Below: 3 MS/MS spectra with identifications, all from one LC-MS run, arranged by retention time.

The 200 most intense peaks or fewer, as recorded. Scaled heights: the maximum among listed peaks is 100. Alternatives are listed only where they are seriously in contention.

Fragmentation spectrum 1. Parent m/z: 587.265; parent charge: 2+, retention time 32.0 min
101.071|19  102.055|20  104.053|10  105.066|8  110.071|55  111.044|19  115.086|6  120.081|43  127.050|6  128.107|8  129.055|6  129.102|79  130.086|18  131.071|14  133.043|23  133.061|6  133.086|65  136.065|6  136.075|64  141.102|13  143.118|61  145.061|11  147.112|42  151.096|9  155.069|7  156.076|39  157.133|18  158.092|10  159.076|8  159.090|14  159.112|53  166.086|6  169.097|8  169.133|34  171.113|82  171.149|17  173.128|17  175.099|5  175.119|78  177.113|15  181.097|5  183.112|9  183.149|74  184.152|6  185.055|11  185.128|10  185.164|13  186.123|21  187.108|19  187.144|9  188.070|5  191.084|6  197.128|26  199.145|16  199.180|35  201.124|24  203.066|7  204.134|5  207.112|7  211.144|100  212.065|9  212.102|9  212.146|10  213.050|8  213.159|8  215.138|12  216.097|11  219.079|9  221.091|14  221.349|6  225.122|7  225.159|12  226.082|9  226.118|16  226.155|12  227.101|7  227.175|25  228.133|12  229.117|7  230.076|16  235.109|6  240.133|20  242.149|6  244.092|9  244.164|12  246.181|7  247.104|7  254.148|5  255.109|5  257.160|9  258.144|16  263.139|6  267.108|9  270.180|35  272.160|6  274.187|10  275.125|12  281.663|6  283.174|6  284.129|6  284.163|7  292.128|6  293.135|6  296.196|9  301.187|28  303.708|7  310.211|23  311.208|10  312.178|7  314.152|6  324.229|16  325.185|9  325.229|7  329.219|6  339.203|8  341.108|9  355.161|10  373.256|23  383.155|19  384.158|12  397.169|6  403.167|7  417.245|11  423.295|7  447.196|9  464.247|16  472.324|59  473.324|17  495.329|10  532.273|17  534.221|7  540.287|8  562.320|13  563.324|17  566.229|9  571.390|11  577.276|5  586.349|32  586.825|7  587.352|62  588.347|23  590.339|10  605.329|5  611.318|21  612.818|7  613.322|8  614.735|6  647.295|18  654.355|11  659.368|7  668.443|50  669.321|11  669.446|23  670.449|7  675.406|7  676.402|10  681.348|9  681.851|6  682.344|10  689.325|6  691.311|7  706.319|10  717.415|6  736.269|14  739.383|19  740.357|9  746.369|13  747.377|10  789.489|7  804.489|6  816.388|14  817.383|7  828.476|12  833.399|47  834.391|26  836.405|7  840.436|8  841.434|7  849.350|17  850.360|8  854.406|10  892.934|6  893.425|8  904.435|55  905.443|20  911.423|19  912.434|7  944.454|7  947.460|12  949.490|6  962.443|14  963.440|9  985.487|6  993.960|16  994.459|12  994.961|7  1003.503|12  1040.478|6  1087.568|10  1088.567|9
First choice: DNQFEM[+15.9949]FVK, probability 90%
Molecular formula: C52H76N12O17S
Ions assigned: 147.112 is y1; 246.181 is y2; 540.287 is y4; 669.321 is y5; 816.388 is y6; 944.454 is y7; 230.076 is b2; 129.102 is y1-H2O; 130.086 is y1-NH3; 605.329 is y5-CH4SO; 1040.478 is y8-H2O; 212.065 is b2-H2O; 213.050 is b2-NH3; 341.108 is b3-NH3; 101.071 is imm. Q; 102.055 is imm. E; 104.053 is imm. M; 120.081 is imm. F
Likely also present: LGSVSDYC[+57.0215]VHHC[+57.0215]VC[+57.0215]PVVVVR, charge 4, m/z 586.29; its peaks: 171.113 is b2; 175.119 is y1; 258.144 is b3; 274.187 is y2; 373.256 is y3; 472.324 is y4; 571.390 is y5; 668.443 is y6; 828.476 is y7

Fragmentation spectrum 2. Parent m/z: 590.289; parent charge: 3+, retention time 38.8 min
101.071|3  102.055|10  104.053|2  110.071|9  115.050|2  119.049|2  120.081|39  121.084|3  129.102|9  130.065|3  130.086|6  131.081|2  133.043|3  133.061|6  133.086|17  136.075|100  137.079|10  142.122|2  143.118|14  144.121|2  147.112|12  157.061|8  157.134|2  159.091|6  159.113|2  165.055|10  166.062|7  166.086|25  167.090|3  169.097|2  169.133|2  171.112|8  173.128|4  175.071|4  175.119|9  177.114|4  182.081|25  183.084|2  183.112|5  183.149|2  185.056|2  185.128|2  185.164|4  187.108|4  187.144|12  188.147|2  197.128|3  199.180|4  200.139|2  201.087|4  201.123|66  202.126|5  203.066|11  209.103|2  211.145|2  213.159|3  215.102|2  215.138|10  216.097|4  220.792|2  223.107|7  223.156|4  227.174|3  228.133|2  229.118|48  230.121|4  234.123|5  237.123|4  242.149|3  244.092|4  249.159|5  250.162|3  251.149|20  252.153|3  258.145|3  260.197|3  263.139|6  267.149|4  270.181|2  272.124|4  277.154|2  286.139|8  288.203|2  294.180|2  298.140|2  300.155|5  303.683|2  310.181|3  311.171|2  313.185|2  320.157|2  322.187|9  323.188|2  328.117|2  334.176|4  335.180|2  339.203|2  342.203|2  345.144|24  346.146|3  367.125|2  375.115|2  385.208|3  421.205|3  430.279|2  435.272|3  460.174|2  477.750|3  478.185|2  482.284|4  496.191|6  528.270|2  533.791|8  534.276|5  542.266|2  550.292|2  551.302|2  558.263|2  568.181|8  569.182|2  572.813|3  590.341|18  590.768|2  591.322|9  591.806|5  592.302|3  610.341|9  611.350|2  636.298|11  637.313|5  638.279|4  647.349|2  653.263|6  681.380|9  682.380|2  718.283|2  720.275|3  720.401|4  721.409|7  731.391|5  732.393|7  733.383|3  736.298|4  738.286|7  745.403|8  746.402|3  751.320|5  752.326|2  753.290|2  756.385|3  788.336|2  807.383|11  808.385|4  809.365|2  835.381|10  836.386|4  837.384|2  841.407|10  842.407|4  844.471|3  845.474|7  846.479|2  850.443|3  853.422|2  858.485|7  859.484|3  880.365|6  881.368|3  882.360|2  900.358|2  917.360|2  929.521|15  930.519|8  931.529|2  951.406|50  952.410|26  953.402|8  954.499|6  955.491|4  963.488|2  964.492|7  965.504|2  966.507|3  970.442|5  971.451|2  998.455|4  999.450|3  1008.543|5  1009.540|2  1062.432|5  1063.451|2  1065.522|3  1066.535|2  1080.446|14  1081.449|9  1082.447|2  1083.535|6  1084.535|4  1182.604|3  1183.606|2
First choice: SDVDGIVELC[+57.0215]AGAGHLR, probability 90%
Molecular formula: C73H121N23O26S
Ions assigned: 175.119 is y1; 288.203 is y2; 482.284 is y4; 610.341 is y6; 681.380 is y7; 841.407 is y8; 421.205 is y8 2+; 954.499 is y9; 477.750 is y9 2+; 1083.535 is y10; 542.266 is y10 2+; 1182.604 is y11; 203.066 is b2; 1065.522 is y10-H2O; 185.056 is b2-H2O; 175.071 is a2; 102.055 is imm. E; 110.071 is imm. H; 133.043 is imm. C(cam); 611.350 is y6 iso1; 682.380 is y7 iso1; 842.407 is y8 iso1; 1084.535 is y10 iso1; 1183.606 is y11 iso1

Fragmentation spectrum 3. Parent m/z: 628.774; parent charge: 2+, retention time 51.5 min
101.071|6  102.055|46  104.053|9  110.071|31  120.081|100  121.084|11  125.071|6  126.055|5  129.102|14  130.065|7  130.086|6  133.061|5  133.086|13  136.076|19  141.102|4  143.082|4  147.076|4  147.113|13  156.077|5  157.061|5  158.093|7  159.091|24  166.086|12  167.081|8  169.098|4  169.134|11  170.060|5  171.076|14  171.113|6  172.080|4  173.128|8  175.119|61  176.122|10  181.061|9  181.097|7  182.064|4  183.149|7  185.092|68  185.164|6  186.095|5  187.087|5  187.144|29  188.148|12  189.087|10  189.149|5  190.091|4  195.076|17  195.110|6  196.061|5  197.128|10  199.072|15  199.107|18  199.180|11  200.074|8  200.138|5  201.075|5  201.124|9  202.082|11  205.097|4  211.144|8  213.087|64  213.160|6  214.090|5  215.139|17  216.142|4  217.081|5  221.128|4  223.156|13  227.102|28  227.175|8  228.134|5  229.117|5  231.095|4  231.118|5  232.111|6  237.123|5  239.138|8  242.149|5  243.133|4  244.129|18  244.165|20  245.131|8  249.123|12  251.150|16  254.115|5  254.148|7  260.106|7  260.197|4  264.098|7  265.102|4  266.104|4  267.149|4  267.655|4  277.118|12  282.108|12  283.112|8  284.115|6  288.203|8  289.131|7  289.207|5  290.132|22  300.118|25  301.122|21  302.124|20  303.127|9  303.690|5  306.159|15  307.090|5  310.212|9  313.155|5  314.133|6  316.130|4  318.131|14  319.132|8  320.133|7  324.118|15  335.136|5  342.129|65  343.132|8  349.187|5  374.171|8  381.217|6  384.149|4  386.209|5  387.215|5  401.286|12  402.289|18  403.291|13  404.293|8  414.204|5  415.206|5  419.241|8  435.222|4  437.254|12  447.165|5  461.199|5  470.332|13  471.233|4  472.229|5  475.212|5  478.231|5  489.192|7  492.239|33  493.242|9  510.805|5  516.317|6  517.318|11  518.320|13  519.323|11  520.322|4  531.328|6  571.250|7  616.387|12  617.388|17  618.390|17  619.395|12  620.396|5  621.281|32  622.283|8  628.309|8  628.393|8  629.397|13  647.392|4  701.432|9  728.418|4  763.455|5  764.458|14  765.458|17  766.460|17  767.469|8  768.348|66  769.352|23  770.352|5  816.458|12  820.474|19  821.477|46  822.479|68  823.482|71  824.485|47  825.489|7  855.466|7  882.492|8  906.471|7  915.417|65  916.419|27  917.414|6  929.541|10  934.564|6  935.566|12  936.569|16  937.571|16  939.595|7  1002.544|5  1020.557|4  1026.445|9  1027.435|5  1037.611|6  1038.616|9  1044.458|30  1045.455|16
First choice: DPEFFEWMR, probability 99%
Molecular formula: C59H77N13O16S
Ions assigned: 175.119 is y1; 306.159 is y2; 492.239 is y3; 621.281 is y4; 768.348 is y5; 915.417 is y6; 1044.458 is y7; 213.087 is b2; 342.129 is b3; 158.093 is y1-NH3; 289.131 is y2-NH3; 475.212 is y3-NH3; 1026.445 is y7-H2O; 1027.435 is y7-NH3; 195.076 is b2-H2O; 324.118 is b3-H2O; 185.092 is a2; 314.133 is a3; 374.171 is int(PEF); 102.055 is imm. E; 104.053 is imm. M; 120.081 is imm. F; 159.091 is imm. W; 121.084 is imm. F iso1; 176.122 is y1 iso1; 186.095 is a2 iso1; 214.090 is b2 iso1; 343.132 is b3 iso1; 493.242 is y3 iso1; 622.283 is y4 iso1; 769.352 is y5 iso1; 770.352 is y5 iso2; 916.419 is y6 iso1; 1045.455 is y7 iso1

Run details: Material from Arabidopsis thaliana was analysed. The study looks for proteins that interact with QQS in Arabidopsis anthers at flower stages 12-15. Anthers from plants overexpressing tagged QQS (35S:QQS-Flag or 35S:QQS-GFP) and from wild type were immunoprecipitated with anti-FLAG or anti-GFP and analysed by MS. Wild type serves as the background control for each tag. Recorded for this sample: material: anthers; time: flower stage 12-15; genotype: wild type; extract: anti-FLAG immunoprecipitation. The digesting enzyme was trypsin. The fragmentation method was HCD, and the measurements were made on LTQ.